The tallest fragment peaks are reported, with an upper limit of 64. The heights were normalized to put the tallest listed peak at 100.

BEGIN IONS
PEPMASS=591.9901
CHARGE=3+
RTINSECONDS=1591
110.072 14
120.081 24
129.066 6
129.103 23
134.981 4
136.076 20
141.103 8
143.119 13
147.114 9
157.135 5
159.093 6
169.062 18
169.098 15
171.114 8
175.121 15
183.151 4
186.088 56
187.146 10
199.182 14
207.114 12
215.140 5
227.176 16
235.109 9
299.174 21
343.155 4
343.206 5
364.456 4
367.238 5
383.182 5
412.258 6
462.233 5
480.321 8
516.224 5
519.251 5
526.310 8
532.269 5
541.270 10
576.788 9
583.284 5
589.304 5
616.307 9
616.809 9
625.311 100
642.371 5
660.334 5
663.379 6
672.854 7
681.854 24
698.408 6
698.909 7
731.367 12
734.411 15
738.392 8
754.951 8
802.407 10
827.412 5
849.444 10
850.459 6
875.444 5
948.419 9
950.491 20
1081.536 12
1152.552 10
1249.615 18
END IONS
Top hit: GQLLLPAMTDAHTHLR [confident, 99%]
Molecular formula: C77H128N24O22S; Error: +7.3 ppm; Share of listed intensity explained: 62%; From protein: Dihydroorotase (pyrC, A0A4P6HJ11); Protein positions: 51-66; Neutral mass: 1772.948 Da
Fragment matches:
- immonium H, 110.072
- int. PA-CO, 141.103
- b2-NH3, 169.062
- int. PA, 169.098
- y1, 175.121
- b2, 186.088
- int. LL-CO, 199.182
- int. LL, 227.176
- b3, 299.174
- b4, 412.258
- y4, 526.310
- y9-H2O++, 532.269
- y9++, 541.270
- y10++, 576.788
- b12-NH3++, 616.307
- y11-NH3++, 616.809
- y11++, 625.311
- y5, 663.379
- y12-H2O++, 672.854
- y12++, 681.854
- y6, 734.411
- y13++, 738.392
- y7, 849.444
- y15-NH3++, 850.459
- y8, 950.491
- y9, 1081.536
- y10, 1152.552
- y11, 1249.615

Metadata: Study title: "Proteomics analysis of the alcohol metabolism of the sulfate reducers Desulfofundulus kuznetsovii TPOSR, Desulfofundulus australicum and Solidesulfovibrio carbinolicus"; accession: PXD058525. Peptides were produced with trypsin as the protease. Peptides were fragmented with HCD and the spectra were recorded on Orbitrap Exploris 480.